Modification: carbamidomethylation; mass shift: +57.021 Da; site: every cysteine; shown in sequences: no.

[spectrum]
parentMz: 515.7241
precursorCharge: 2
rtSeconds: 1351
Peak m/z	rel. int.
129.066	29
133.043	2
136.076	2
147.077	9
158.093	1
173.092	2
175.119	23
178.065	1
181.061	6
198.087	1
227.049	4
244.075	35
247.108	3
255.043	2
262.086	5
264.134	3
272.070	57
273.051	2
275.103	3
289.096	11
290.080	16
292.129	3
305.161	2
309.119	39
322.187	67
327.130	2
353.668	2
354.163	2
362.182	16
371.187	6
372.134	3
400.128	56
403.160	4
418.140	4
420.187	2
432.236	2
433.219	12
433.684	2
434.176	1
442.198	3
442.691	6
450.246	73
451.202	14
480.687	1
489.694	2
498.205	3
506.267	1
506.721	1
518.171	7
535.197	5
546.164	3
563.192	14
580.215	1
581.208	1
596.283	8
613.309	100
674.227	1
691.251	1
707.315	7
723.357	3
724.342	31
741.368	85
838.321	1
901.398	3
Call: ECQYQFR
Estimated confidence: high
Close rivals: none
Chemical formula: C44H63N13O14S
Precursor mass error: -0.2 ppm
Matched intensity: 75%
Order not shown by the fragments: none
Matched peaks: y1+ (175.119), y2+ (322.187), y3+ (450.246), y4+ (613.309), y5+ (741.368), y5++ (371.187), y6+ (901.398), y6++ (451.202), b2+ (290.080), b3+ (418.140), b4+ (581.208), y1-NH3+ (158.093), y2-NH3+ (305.161), y3-H2O+ (432.236), y3-NH3+ (433.219), y4-NH3+ (596.283), y5-NH3+ (724.342), y6-NH3++ (442.691), b2-H2O+ (272.070), b3-H2O+ (400.128), b4-H2O+ (563.192), b5-H2O+ (691.251), b6-H2O+ (838.321), a2+ (262.086), prec-H2O++ (506.721), QY-CO internal (264.134), CQ internal (289.096), QY internal (292.129), QYQ internal (420.187), CQYQ internal (580.215), Imm-C(cam) (133.043), Imm-Y (136.076)

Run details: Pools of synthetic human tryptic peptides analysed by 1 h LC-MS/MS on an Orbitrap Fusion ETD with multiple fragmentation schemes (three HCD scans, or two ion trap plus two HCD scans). Sample conditions: run type: standard. The technique used to fragment the peptides was HCD. Sample: chemically synthesised peptides.